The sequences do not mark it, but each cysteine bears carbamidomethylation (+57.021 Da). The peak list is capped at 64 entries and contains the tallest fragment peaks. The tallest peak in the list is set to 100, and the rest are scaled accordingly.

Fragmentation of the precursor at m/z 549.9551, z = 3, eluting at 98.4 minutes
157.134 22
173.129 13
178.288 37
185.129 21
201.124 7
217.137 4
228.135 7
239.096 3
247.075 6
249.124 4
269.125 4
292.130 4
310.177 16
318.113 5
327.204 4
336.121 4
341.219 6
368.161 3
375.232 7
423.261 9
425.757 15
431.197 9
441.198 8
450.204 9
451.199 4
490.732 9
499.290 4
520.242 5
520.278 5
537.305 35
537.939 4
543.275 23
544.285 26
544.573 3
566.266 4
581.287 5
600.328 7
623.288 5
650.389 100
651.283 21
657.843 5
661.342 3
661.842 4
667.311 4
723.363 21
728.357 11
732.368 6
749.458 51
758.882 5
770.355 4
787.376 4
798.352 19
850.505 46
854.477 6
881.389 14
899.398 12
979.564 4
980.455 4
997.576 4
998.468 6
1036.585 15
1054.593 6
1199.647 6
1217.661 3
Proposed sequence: LAMDYGFTVLNLYK, probability 0.99
Chemical formula: C78H118N16O21S
Calculated mass: 1646.8378 Da
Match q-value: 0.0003
Source protein: Spermidine N(1)-acetyltransferase (speG, P0A952)
Neutral mass: 1646.843 Da
Residues whose order the peaks leave open: L1-A2, M3-D4, Y13-K14
Explained peaks: 157.13 a2, 173.13 int(TV-CO), 185.13 b2, 201.12 int(TV), 228.14 int(LN), 247.08 int(MD), 249.12 int(FT), 310.18 y2, 318.11 int(AMD), 327.20 int(VLN), 336.12 int(DYG), 341.22 int(LNL), 368.16 int(YGF), 375.23 y6++, 423.26 y3, 425.76 y7++, 431.20 b4, 499.29 y8++, 520.28 y4-NH3, 537.31 y4, 600.33 y10-H2O++, 623.29 a6, 650.39 y5, 651.28 b6, 657.84 y11-H2O++, 723.36 y12-H2O++, 732.37 y12++, 749.46 y6, 758.88 y13-H2O++, 770.36 a7, 798.35 b7, 850.51 y7, 881.39 b8-H2O, 899.40 b8, 979.56 y8-H2O, 980.46 b9-H2O, 997.58 y8, 998.47 b9, 1036.59 y9-H2O, 1054.59 y9, 1199.65 y10-H2O, 1217.66 y10

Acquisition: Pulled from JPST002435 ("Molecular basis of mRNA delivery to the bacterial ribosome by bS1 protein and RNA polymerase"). The sample is from Escherichia coli. Conditions of this sample: fraction: peptide SEC fraction 10. The protein sample was treated with trypsin for digestion. Acquisition details: instrument Orbitrap Fusion Lumos, fragmentation HCD.